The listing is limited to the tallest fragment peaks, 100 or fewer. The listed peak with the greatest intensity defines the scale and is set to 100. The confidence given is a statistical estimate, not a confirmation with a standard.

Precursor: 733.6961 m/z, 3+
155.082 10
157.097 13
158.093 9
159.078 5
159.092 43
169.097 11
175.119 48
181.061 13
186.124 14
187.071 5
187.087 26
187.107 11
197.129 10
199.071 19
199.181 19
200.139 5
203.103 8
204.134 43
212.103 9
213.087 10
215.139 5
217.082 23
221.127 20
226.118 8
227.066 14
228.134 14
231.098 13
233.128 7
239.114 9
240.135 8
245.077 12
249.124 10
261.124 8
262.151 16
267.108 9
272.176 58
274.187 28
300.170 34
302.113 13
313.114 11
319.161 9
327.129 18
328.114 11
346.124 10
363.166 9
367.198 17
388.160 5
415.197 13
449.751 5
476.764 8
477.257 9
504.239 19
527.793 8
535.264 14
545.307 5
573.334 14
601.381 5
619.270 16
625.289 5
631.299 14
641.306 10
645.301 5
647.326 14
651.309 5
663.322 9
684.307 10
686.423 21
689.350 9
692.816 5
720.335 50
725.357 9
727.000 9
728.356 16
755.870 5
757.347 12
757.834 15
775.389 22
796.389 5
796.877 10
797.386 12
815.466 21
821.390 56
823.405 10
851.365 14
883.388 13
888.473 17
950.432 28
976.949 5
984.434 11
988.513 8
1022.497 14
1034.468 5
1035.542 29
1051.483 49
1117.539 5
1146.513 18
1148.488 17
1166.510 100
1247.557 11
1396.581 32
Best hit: GVAFDREQQDTHELAVEVR
Confidence in the match: confident, 99%
PTMs: none | Explained intensity: 14% | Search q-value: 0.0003 | Source protein: Protocadherin Fat 2 (FAT2, Q9NYQ8) | Position in protein: 2025-2043 | Protein's organism: Homo sapiens | Neutral mass: 2198.066 Da
Interpreted peaks: 157.097 is b2; 158.093 is y1-NH3; 175.119 is y1; 200.139 is a3; 228.134 is b3; 274.187 is y2; 476.764 is y8++; 573.334 is y5; 684.307 is b12-NH3++; 686.423 is y6; 692.816 is b12++; 815.466 is y7; 1146.513 is b10; 1247.557 is b11

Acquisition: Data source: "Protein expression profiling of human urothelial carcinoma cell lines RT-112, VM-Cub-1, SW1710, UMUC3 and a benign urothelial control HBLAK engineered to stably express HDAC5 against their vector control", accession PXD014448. Sampled organism(s): Homo sapiens. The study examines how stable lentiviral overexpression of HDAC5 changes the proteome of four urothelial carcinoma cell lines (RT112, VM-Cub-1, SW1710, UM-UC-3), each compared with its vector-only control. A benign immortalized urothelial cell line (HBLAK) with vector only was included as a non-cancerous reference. Recorded for this sample: strain: VM-CUB-1; material: cultured cells; genotype: empty vector control; health: urothelial carcinoma; medium: DMEM GlutaMAX with 10% fetal calf serum. Cleavage enzyme: trypsin. Spectra from Q Exactive, fragmentation method HCD.